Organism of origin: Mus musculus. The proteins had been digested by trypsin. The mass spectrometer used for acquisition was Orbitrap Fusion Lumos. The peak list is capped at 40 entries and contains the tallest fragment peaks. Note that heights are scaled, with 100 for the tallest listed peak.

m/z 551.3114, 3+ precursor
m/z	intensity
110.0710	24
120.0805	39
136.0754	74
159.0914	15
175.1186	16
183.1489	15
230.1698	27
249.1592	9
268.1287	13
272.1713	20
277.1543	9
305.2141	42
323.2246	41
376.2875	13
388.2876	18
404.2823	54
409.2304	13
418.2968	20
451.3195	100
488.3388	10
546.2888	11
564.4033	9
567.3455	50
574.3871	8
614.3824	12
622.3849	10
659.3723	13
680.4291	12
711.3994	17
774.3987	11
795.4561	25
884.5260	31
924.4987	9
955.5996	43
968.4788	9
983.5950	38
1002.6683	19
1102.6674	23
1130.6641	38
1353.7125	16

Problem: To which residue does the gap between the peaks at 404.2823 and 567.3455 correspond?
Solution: Here the gap is 163.0632, a match for tyrosine (Y) with its residue mass of 163.0633.

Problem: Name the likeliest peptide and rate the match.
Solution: [TMTpro]-VYLDENYK[TMTpro]
Confidence in the match: 0.99

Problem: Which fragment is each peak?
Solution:
451.32 → y1 +K[TMTpro]
614.38 → y2 +Y
404.28 → b1 +[TMTpro]-V
567.35 → b2 +Y
680.43 → b3 +L
795.46 → b4 +D
924.50 → b5 +E
711.40 → y3-NH3
376.29 → a1
136.08 → Y immonium
305.21 → whole tag

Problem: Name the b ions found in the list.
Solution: b1, b2, b3, b4 and b5.

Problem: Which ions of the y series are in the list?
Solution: y1 and y2.

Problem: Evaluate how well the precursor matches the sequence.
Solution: Expected m/z 551.3111; deviation +0.6 ppm.

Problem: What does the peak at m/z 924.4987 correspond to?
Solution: Peak m/z 924.4987 -> b5: the first 5 residues (VYLDE), charge 1+.